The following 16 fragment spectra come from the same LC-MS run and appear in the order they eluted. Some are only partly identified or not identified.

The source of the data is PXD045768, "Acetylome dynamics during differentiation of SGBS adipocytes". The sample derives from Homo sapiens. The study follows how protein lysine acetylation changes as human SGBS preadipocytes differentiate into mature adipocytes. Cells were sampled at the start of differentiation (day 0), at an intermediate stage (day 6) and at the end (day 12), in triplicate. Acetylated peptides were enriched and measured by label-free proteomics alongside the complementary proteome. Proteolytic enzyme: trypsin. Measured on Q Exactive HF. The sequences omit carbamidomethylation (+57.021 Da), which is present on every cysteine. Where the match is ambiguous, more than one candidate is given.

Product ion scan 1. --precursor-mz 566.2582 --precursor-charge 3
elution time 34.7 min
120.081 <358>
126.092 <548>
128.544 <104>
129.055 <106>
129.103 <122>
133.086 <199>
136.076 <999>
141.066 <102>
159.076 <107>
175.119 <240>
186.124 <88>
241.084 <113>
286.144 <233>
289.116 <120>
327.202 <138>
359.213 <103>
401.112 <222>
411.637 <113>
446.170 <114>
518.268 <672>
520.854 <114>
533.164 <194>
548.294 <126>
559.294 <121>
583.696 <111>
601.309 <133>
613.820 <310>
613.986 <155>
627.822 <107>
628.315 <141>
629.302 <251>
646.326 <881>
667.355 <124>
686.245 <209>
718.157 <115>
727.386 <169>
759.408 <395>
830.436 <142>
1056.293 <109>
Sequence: EECDK[Acetyl]YALQSQQR
Est. probability: 90%
Other contenders: none close
Chemical formula: C69H109N21O27S
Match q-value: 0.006
Assignments:
175.12: y1
518.27: y4
646.33: y5
759.41: y6
628.32: y5-H2O
629.30: y5-NH3
241.08: b2-H2O
401.11: b3-H2O
686.25: b5-H2O
446.17: int CDK[Acetyl]
126.09: immonium K(ac)-NH3
136.08: immonium Y

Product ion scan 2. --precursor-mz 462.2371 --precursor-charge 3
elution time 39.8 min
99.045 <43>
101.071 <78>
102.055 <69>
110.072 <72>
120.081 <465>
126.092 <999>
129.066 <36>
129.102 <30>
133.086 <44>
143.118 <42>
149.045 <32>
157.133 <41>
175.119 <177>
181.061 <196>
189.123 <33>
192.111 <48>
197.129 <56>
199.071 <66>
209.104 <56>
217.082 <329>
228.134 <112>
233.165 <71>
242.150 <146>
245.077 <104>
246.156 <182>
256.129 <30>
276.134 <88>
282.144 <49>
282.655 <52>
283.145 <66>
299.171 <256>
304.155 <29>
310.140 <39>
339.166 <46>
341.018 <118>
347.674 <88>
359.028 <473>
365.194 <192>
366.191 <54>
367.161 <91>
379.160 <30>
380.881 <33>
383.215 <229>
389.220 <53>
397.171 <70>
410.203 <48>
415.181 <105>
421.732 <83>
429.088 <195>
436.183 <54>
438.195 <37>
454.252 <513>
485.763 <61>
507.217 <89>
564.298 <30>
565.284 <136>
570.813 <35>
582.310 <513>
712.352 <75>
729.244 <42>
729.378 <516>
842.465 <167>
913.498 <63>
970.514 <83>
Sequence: DEK[Acetyl]GALFQAHAR
Est. probability: 99%
Other contenders: none close
Chemical formula: C60H93N19O19
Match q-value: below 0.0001
Assignments:
175.12: y1
246.16: y2
383.22: y3
192.11: y3++
454.25: y4
582.31: y5
729.38: y6
365.19: y6++
842.47: y7
421.73: y7++
913.50: y8
970.51: y9
485.76: y9++
570.81: y10++
380.88: y10+++
245.08: b2
415.18: b3
366.19: y3-NH3
565.28: y5-NH3
283.15: y5-NH3++
712.35: y6-NH3
397.17: b3-H2O
217.08: a2
129.07: int GA
209.10: int AH
228.13: int K[Acetyl]G
242.15: int GAL
276.13: int FQ
299.17: int K[Acetyl]GA
389.22: int LFQ
101.07: immonium Q
102.06: immonium E
110.07: immonium H
120.08: immonium F
126.09: immonium K(ac)-NH3
143.12: immonium K(ac)

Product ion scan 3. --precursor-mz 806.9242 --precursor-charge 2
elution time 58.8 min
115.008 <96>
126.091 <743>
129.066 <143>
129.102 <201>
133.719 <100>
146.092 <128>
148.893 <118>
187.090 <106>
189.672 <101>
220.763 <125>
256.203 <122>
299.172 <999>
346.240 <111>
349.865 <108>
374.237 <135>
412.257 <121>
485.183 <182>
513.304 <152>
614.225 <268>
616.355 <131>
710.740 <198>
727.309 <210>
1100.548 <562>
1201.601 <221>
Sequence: GAK[Acetyl]LTPEEEEILNK
Est. probability: 85%
Other contenders: none close
Chemical formula: C70H117N17O26
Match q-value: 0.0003
Assignments:
374.24: y3
616.36: y5
1100.55: y9
1201.60: y10
129.07: b2
299.17: b3
412.26: b4
513.30: b5
129.10: y1-H2O
126.09: immonium K(ac)-NH3

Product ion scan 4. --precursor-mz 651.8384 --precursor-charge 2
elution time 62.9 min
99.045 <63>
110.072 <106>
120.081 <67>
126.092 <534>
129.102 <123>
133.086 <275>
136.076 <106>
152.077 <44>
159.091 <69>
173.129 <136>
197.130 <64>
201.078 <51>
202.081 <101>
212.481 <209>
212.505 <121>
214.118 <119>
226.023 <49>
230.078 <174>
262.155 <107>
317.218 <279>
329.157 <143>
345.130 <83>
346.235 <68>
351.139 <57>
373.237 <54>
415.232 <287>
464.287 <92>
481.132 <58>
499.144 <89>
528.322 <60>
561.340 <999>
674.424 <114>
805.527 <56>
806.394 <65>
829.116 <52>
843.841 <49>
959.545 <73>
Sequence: NDNGDLLPFK[Acetyl]K
Est. probability: 98%
Other contenders: none close
Chemical formula: C58H91N15O19
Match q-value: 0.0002
Assignments:
317.22: y2
464.29: y3
561.34: y4
674.42: y5
230.08: b2
129.10: y1-H2O
499.14: b5-NH3
202.08: a2
415.23: int PFK[Acetyl]
528.32: int LPFK[Acetyl]
120.08: immonium F
126.09: immonium K(ac)-NH3

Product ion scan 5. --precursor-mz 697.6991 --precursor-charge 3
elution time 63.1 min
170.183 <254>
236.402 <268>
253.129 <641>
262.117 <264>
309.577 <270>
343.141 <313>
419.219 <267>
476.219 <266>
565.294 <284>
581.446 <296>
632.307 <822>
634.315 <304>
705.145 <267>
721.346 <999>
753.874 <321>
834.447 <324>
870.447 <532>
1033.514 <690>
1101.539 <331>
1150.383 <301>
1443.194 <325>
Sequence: K[Acetyl]MDVLKATAEQISSQTGNK
Est. probability: 45%
Other contenders: KMDVLK[Acetyl]ATAEQISSQTGNK (35%); [Acetyl]-KMDVLKATAEQISSQTGNK (10%)
Assignments under the best match:
419.22: y4
634.32: y6
721.35: y7
834.45: y8
632.31: y12++
565.29: b10++

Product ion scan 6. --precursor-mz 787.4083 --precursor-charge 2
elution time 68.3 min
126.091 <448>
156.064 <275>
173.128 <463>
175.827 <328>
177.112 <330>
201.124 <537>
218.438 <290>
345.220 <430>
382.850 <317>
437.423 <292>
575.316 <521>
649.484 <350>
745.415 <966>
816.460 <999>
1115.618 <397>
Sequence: SLEEEK[Acetyl]AAVTEAVR
Est. probability: 90%
Other contenders: none close
Chemical formula: C66H112N18O26
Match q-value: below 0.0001
Assignments:
345.22: y3
575.32: y5
745.42: y7
816.46: y8
1115.62: y10
201.12: b2
173.13: a2
126.09: immonium K(ac)-NH3

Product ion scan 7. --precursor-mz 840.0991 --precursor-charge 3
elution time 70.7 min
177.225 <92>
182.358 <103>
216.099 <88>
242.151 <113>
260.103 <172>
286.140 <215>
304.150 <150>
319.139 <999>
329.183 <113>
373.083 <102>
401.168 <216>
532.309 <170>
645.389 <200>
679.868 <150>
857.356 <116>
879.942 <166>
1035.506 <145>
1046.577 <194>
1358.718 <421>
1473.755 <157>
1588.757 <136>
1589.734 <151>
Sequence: NGFIQSLK[Acetyl]DDPSQSTNVLGEAKK
Est. probability: 90%
Other contenders: none close
Chemical formula: C108H176N30O39
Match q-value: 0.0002
Assignments:
532.31: y5
645.39: y6
1046.58: y10
1358.72: y13
679.87: y13++
1473.76: y14
1588.76: y15
879.94: y16++
319.14: b3
1035.51: y19-NH3++
242.15: int IQ
286.14: int K[Acetyl]D
329.18: int IQS
401.17: int K[Acetyl]DD

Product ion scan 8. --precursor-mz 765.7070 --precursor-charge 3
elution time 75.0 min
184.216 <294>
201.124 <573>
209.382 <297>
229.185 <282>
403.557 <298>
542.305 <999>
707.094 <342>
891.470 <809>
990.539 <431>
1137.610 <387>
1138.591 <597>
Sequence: TSAK[Acetyl]EEDAFHFVSYVPVNGR
Est. probability: 55%
Other contenders: [Acetyl]-TSAKEEDAFHFVSYVPVNGR (5%)
Assignments under the best match:
542.31: y5
891.47: y8
990.54: y9
1137.61: y10

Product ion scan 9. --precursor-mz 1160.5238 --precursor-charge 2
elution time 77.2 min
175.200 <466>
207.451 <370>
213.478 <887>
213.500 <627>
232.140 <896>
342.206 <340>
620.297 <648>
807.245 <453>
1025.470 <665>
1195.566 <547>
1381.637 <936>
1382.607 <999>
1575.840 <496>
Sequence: TTQFSCTLGEK[Acetyl]FEETTADGR
Est. probability: 90%
Other contenders: none close
Chemical formula: C97H150N26O38S
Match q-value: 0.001
Assignments:
232.14: y2
620.30: y6
1025.47: y9
1195.57: y10
1381.64: y12

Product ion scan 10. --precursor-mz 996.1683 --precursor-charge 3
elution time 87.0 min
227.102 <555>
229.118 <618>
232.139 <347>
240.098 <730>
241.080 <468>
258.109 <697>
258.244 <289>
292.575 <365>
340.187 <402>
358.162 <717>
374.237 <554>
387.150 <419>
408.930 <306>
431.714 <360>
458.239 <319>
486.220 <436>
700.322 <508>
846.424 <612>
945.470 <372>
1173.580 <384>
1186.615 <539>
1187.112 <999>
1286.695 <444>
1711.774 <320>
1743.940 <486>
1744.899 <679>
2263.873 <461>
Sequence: VEEQEPELTSTPNFVVEVIKNDDGK[Acetyl]K
Est. probability: 85%
Other contenders: VEEQEPELTSTPNFVVEVIK[Acetyl]NDDGKK (5%)
Chemical formula: C130H208N32O48
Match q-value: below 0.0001
Assignments under the best match:
374.24: y3
846.42: y7
1286.70: y11
1743.94: y15
1186.62: y21++
229.12: b2
358.16: b3
486.22: b4
700.32: y6-H2O
340.19: int PEL
387.15: int EEQ
458.24: int PNFV
1187.11: y21++ iso1

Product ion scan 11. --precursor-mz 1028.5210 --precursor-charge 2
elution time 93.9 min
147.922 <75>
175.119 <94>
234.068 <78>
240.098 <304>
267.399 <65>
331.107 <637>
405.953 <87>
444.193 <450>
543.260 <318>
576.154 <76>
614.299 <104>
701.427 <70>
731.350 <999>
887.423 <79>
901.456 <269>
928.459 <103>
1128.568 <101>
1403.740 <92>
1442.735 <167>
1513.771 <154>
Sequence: [Acetyl]-ACGLVASNLNLK[Acetyl]PGECLR
Est. probability: 90%
Other contenders: none close
Chemical formula: C86H146N26O28S2
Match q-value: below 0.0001
Assignments:
175.12: y1
731.35: y6
901.46: y7
1128.57: y9
1442.74: y12
1513.77: y13
331.11: b3
444.19: b4
543.26: b5
614.30: b6
928.46: b9

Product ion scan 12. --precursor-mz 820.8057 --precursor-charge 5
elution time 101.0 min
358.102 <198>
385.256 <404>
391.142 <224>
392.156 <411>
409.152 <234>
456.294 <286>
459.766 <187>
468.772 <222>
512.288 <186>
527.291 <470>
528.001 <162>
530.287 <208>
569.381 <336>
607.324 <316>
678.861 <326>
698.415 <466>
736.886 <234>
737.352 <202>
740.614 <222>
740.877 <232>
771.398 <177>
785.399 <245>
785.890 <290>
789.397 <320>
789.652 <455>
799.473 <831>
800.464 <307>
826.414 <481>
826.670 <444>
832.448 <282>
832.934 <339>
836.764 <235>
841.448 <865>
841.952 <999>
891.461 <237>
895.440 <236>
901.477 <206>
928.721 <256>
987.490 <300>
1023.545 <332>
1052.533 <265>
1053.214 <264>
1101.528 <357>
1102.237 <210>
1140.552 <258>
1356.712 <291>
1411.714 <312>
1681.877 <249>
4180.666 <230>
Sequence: NYNMYIFPVHWQFGQLDQHPIDGYLSHTELAPLR
Est. probability: 90%
Other contenders: none close
Chemical formula: C191H271N49O51S
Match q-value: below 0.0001
Assignments:
385.26: y3
456.29: y4
569.38: y5
698.42: y6
799.47: y7
468.77: y8++
1023.55: y9
512.29: y9++
1356.71: y12
678.86: y12++
1681.88: y15
841.45: y15++
392.16: b3
459.77: y8-H2O++
832.45: y15-H2O++
832.93: y15-NH3++
901.48: y16-NH3++
409.15: int YNM
841.95: y15++ iso1

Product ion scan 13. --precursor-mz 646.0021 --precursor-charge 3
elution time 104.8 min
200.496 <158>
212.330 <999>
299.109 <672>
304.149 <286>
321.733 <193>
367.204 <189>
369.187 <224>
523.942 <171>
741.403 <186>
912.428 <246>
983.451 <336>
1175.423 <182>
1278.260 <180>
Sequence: SNGAIQK[Acetyl]IVAFENAFER
Est. probability: 55%
Other contenders: [Acetyl]-SNGAIQKIVAFENAFER (5%)
Assignments under the best match:
912.43: y7
983.45: y8
741.40: b7

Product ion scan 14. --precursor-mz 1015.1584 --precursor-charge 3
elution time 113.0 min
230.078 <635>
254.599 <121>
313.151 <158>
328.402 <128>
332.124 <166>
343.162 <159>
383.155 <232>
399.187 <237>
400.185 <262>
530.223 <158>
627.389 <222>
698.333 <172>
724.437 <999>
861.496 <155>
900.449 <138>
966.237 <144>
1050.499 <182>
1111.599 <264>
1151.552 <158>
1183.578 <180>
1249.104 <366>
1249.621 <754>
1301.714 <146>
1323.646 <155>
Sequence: DNLGFPVSDWLFSMWHYSHPPLLER
Est. probability: 90%
Other contenders: none close
Chemical formula: C144H199N35O37S
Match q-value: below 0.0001
Assignments:
627.39: y5
724.44: y6
861.50: y7
1111.60: y9
900.45: y14++
1249.10: y20++
230.08: b2
343.16: b3
400.19: b4
383.16: b4-NH3
530.22: b5-NH3
399.19: int PVSD

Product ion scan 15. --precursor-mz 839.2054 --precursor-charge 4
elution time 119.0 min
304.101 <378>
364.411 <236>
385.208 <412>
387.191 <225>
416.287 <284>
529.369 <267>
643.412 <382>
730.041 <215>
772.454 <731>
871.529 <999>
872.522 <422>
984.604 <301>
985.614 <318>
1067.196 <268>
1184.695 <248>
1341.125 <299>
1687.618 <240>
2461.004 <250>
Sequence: TLSTIATSTDAASVVHSTDLVVEAIVENLK[Acetyl]VK
Est. probability: 60%
Other contenders: none close
Assignments:
416.29: y3
529.37: y4
643.41: y5
772.45: y6
871.53: y7
984.60: y8
1184.70: y10
385.21: b4-H2O
985.61: y8 iso1

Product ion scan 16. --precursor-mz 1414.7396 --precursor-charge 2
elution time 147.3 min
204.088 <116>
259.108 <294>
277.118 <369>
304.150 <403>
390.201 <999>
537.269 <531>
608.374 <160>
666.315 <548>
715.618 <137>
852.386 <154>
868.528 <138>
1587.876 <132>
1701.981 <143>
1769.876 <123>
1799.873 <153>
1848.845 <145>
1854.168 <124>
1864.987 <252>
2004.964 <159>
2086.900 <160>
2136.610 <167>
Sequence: [Acetyl]-SFIFEWIYNGFSSVLQFLGLYKK
Est. probability: 90%
Other contenders: none close
Chemical formula: C141H198N28O34
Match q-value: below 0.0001
Assignments:
608.37: y5
868.53: y7
277.12: b2
390.20: b3
537.27: b4
666.32: b5
852.39: b6
259.11: b2-H2O